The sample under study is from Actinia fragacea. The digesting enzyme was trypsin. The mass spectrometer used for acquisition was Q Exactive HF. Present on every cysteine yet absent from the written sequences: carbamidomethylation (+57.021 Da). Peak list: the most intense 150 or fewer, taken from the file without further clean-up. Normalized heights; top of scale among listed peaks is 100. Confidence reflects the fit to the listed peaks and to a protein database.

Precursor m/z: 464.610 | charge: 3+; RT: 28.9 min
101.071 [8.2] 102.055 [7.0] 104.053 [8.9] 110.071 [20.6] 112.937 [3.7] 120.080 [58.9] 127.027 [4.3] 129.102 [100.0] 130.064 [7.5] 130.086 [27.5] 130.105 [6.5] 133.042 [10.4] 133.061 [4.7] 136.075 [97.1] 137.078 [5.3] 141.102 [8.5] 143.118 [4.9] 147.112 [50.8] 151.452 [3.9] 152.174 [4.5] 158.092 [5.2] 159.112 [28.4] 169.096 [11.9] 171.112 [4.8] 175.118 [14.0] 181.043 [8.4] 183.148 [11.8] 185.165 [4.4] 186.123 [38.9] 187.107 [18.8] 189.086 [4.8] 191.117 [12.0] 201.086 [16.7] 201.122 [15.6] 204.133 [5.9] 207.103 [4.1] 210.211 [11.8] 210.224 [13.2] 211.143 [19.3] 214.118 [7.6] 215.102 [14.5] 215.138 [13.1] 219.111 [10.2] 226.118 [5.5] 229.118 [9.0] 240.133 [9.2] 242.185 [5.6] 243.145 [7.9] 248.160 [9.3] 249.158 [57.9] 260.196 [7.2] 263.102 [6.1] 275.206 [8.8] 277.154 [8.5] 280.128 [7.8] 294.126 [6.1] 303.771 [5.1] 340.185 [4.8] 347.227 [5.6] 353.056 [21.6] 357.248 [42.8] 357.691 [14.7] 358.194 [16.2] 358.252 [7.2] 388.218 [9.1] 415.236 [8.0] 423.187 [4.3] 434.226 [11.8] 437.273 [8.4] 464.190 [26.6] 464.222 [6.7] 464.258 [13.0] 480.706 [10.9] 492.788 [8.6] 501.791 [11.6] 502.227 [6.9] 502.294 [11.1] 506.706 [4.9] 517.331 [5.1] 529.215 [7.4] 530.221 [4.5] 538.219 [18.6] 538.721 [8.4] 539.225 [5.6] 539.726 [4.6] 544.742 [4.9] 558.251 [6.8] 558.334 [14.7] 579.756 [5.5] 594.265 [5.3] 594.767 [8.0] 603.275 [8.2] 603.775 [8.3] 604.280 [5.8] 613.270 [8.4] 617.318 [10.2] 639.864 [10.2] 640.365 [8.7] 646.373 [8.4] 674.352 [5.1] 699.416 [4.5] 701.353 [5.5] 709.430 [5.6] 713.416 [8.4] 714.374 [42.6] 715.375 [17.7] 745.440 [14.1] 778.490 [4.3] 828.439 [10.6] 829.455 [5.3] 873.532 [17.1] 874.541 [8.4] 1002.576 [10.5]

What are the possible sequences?
- LYIEKVEELKK (prob. 99%)

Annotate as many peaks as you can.
102.055 immonium E
129.102 y1-H2O
130.086 y1-NH3
130.105 y1-H2O isotope
136.075 immonium Y
137.078 immonium Y isotope
147.112 y1
249.158 a2
275.206 y2
277.154 b2
437.273 y7^2
492.788 y8-H2O^2
501.791 y8^2
502.294 y8^2 isotope
517.331 y4
558.334 y9^2
639.864 y10^2
640.365 y10^2 isotope
646.373 y5
745.440 y6
873.532 y7
874.541 y7 isotope
1002.576 y8

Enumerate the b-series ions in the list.
b2.

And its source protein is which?
Acyl-CoA-binding protein-like (LOC116298362, A0A6P8I5E6, Actinia tenebrosa), residues 72 to 82.

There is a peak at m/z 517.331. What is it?
At m/z 517.331: y4, corresponding to the last 4 residues (ELKK), charge 1+.